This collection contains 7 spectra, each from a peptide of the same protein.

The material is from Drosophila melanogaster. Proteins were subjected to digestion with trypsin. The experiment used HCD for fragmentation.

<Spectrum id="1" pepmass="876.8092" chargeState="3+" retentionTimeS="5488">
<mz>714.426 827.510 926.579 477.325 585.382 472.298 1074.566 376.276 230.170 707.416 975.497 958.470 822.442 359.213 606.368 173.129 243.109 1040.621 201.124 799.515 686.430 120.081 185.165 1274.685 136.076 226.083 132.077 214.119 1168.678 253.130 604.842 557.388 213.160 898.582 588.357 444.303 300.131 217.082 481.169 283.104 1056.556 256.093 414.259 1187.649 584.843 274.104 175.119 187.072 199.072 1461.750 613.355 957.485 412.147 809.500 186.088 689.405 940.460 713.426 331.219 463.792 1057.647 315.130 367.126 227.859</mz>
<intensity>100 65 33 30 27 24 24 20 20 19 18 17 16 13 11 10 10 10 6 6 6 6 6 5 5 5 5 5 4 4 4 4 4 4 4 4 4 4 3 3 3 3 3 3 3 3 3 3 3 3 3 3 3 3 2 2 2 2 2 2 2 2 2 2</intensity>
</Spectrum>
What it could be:
#1 [TMT6plex]-ELIEIVNQGESIVH[Oxidation]DTETK[TMT6plex] - fairly confident
Fragment matches: 173.13: SI-CO internal; 185.17: IV-CO internal; 186.09: QG internal; 187.07: GE internal; 199.07: ES-H2O internal; 201.12: SI internal; 213.16: IV internal; 214.12: VN internal; 217.08: ES internal; 230.17: intact tag; 243.11: NQ internal; 253.13: VH[Oxidation] internal; 256.09: GES-H2O internal; 274.10: GES internal; 300.13: NQG internal; 315.13: QGE internal; 331.22: a1; 359.21: b1; 376.28: y1; 444.30: a2; 472.30: b2; 477.33: y2; 557.39: a3; 585.38: b3; 588.36: y3-H2O; 606.37: y3; 686.43: a4; 689.41: y4-H2O; 707.42: y4; 714.43: b4; 799.52: a5; 809.50: b5-H2O; 822.44: y5; 827.51: b5; 898.58: a6; 926.58: b6; 957.49: y6-H2O; 958.47: y6-NH3; 975.50: y6; 1040.62: b7; 1056.56: y7-H2O; 1074.57: y7; 1168.68: b8; 1187.65: y8; 1274.69: y9

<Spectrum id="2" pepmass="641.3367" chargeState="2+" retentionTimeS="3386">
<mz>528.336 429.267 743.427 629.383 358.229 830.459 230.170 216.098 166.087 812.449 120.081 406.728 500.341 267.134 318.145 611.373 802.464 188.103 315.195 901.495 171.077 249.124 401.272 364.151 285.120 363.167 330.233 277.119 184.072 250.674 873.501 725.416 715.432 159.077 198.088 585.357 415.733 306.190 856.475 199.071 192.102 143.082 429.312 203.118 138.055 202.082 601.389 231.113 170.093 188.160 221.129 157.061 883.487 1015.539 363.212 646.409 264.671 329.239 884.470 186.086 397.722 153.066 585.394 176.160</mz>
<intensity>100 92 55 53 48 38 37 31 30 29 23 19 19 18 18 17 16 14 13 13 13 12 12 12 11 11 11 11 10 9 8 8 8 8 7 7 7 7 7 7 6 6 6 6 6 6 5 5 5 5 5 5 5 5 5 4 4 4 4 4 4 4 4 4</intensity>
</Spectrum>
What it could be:
#1 [TMT6plex]-QAVTNSANTF - confident
Fragment matches: 120.08: imm. F; 159.08: SA internal; 166.09: y1; 184.07: NS-H2O internal; 186.09: AN internal; 188.10: TN-CO internal; 198.09: TN-H2O internal; 202.08: NS internal; 216.10: TN internal; 230.17: intact tag; 249.12: y2-H2O; 267.13: y2; 330.23: a1; 358.23: b1; 363.17: y3-H2O; 364.15: y3-NH3; 401.27: a2; 429.27: b2; 500.34: a3; 528.34: b3; 601.39: a4; 611.37: b4-H2O; 629.38: b4; 715.43: a5; 725.42: b5-H2O; 743.43: b5; 802.46: a6; 812.45: b6-H2O; 830.46: b6; 873.50: a7; 883.49: b7-H2O; 884.47: b7-NH3; 901.50: b7; 1015.54: b8

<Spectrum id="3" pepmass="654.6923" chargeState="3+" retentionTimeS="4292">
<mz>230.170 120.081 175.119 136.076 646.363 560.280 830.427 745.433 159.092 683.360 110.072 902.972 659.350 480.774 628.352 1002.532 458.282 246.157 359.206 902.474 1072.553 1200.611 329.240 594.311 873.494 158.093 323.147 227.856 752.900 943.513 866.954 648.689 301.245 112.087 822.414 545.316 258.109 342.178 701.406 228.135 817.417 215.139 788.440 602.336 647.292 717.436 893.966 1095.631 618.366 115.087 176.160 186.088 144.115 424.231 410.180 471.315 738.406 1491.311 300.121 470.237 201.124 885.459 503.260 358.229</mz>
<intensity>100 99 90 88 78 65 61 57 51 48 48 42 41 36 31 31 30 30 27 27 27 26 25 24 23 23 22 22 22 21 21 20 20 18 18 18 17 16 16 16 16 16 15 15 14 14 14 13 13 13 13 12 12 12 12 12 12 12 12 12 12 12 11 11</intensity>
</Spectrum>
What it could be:
#1 [TMT6plex]-VQ[Deamidated]STVQELFGRQPSR - confident
Fragment matches: 112.09: imm. R-NH3; 120.08: imm. F; 158.09: y1-NH3; 175.12: y1; 201.12: TV internal; 228.14: VQ internal; 230.17: intact tag; 258.11: QE internal; 301.25: a1; 329.24: b1; 342.18: y3-NH3; 359.21: y3; 424.23: y7 2+; 458.28: b2; 470.24: y4-NH3; 480.77: y8 2+; 545.32: b3; 618.37: a4; 628.35: b4-H2O; 646.36: b4; 648.69: precursor-H2O 3+; 683.36: y6-NH3; 717.44: a5; 738.41: b11 2+; 745.43: b5; 752.90: y13 2+; 817.42: y14 2+; 830.43: y7-NH3; 873.49: b6; 943.51: y8-NH3; 1002.53: b7; 1072.55: y9-NH3; 1200.61: y10-NH3

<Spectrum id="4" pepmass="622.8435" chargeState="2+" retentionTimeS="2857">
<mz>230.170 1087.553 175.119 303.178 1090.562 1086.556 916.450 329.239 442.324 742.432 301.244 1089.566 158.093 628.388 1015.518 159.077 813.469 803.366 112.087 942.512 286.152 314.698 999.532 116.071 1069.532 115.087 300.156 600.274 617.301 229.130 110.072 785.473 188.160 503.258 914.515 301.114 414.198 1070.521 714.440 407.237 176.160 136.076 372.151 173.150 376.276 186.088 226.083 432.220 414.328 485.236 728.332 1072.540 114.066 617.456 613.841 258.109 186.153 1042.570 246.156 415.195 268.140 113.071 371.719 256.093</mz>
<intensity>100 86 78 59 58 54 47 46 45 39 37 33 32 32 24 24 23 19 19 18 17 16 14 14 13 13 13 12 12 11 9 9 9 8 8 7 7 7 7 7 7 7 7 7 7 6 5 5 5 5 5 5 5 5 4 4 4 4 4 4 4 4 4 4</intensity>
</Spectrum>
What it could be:
#1 [TMT6plex]-VIE[Carbamidomethyl]NAEGAR - fairly confident
Fragment matches: 112.09: imm. R-NH3; 158.09: y1-NH3; 175.12: y1; 186.09: NA internal; 229.13: y2-NH3; 230.17: intact tag; 246.16: y2; 258.11: AEG internal; 286.15: y3-NH3; 300.16: IE[Carbamidomethyl] internal; 301.11: E[Carbamidomethyl]N internal; 301.24: a1; 303.18: y3; 329.24: b1; 372.15: E[Carbamidomethyl]NA internal; 414.20: IE[Carbamidomethyl]N internal; 414.33: a2; 415.20: y4-NH3; 432.22: y4; 442.32: b2; 485.24: IE[Carbamidomethyl]NA internal; 503.26: y5; 600.27: y6-NH3; 613.84: precursor-H2O 2+; 617.30: y6; 628.39: b3; 714.44: a4; 742.43: b4; 785.47: a5; 803.37: y7; 813.47: b5; 914.52: a6; 916.45: y8; 942.51: b6; 999.53: b7

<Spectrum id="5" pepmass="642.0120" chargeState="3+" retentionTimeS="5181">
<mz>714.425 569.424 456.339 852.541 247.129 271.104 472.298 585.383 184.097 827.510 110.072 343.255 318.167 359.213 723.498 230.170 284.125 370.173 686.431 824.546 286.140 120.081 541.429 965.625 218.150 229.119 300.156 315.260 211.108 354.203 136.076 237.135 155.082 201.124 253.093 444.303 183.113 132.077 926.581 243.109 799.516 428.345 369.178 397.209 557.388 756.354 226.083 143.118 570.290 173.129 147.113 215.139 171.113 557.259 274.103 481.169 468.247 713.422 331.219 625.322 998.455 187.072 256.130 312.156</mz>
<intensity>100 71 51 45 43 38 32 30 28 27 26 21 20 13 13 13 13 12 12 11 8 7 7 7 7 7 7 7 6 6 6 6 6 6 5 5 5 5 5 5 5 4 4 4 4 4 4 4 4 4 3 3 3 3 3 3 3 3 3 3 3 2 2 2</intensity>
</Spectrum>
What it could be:
#1 [TMT6plex]-ELIEIVNQGESIVHD - confident
Fragment matches: 110.07: imm. H; 230.17: intact tag; 253.09: y2-H2O; 271.10: y2; 274.10: GES internal; 331.22: a1; 359.21: b1; 370.17: y3; 444.30: a2; 472.30: b2; 557.39: a3; 570.29: y5; 585.38: b3; 686.43: a4; 714.43: b4; 756.35: y7; 799.52: a5; 827.51: b5; 926.58: b6; 998.46: y9

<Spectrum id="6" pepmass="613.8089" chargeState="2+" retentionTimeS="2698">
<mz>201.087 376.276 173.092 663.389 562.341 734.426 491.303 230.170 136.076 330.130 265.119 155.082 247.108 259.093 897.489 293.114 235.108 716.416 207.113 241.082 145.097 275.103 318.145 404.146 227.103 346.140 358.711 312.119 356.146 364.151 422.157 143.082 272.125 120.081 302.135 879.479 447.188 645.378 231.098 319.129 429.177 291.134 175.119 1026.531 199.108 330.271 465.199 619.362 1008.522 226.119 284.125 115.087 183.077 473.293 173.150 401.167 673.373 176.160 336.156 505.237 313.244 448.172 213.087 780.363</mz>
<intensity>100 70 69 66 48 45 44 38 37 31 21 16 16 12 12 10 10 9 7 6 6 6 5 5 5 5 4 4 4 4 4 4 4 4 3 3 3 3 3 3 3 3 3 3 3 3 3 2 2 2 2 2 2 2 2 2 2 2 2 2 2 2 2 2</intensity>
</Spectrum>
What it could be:
#1 AEEYATADK[TMT6plex] - confident
Fragment matches: 136.08: imm. Y; 173.09: a2; 183.08: b2-H2O; 201.09: b2; 207.11: YA-CO internal; 230.17: intact tag; 231.10: EE-CO internal; 235.11: YA internal; 241.08: EE-H2O internal; 259.09: EE internal; 265.12: EY-CO internal; 275.10: EY-H2O internal; 293.11: EY internal; 302.14: a3; 312.12: b3-H2O; 318.15: YAT-H2O internal; 330.13: b3; 336.16: YAT internal; 346.14: EYA-H2O internal; 358.71: y5-H2O 2+; 364.15: EYA internal; 376.28: y1; 404.15: EEY-H2O internal; 422.16: EEY internal; 465.20: EYAT internal; 473.29: y2-H2O; 491.30: y2; 562.34: y3; 645.38: y4-H2O; 663.39: y4; 716.42: y5-H2O; 734.43: y5; 879.48: y6-H2O; 897.49: y6; 1008.52: y7-H2O; 1026.53: y7

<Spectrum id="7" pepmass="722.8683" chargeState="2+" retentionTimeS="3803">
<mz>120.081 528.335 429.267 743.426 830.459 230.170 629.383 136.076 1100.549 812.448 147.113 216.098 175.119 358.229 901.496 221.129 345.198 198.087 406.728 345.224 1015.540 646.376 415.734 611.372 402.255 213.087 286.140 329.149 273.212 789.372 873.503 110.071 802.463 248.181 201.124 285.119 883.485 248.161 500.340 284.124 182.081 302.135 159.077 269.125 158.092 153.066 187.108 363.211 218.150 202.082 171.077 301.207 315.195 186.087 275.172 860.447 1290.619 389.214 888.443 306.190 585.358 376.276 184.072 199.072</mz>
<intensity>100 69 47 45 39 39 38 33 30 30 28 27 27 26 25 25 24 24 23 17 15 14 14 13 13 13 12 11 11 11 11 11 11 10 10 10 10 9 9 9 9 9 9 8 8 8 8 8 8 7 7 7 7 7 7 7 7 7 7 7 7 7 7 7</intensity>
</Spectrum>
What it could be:
#1 [TMT6plex]-QAVTNSANTFY - confident
Fragment matches: 120.08: imm. F; 136.08: imm. Y; 158.09: AN-CO internal; 159.08: SA internal; 182.08: y1; 184.07: NS-H2O internal; 186.09: AN internal; 198.09: TN-H2O internal; 201.12: VT internal; 202.08: NS internal; 216.10: TN internal; 230.17: intact tag; 329.15: y2; 358.23: b1; 429.27: b2; 500.34: a3; 528.34: b3; 611.37: b4-H2O; 629.38: b4; 743.43: b5; 802.46: a6; 812.45: b6-H2O; 830.46: b6; 873.50: a7; 883.49: b7-H2O; 901.50: b7; 1015.54: b8

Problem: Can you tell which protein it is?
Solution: Heat shock 70 kDa protein cognate 5 (Hsc70-5, P29845).

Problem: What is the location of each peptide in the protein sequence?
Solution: VIENAEGAR (76-84), QAVTNSANTF (107-116), QAVTNSANTFY (107-117), VQSTVQELFGRQPSR (395-409), AEEYATADK (565-573), ELIEIVNQGESIVHD (577-591), ELIEIVNQGESIVHDTETK (577-595).

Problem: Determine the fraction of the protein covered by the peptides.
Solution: 63 of 686 residues, which is 9%.